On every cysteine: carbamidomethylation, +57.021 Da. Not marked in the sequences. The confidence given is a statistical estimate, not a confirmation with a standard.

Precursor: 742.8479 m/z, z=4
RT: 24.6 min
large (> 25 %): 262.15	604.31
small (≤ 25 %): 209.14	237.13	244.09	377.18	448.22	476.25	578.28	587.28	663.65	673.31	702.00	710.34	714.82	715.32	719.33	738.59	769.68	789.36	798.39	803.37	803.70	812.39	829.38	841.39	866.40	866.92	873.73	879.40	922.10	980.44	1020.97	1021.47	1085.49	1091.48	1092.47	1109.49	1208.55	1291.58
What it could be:
1. GFKDLTHEWDRTHHVENFDQVDSR (99%)
Modifications: none
Precursor error: -0.8 ppm
Bonds covered: 16 of 23
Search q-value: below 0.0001
Annotation:
209.14: internal HV-CO
237.13: internal HV
244.09: internal EN
262.15: y2
377.18: y3
448.22: b4
476.25: y4
587.28: y5-NH3
604.31: y5
663.65: b16+++
673.31: y11++
719.33: y6
738.59: p-NH3++++
769.68: y18+++
812.39: b13++
866.40: y7
879.40: y21+++
922.10: y22+++
980.44: y8
1020.97: y16++
1021.47: y16++ isotope
1085.49: y17++
1091.48: y9-H2O
1092.47: y9-NH3
1109.49: y9
1208.55: y10

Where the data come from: Source species: Aliivibrio salmonicida LFI1238. Recorded for this sample: strain: LFI1238; medium: minimal medium with 1% beta-chitin as sole carbon source; time: mid-exponential phase. Enzyme used for proteolysis: trypsin. Tandem mass spectra were obtained on Q Exactive by means of HCD fragmentation.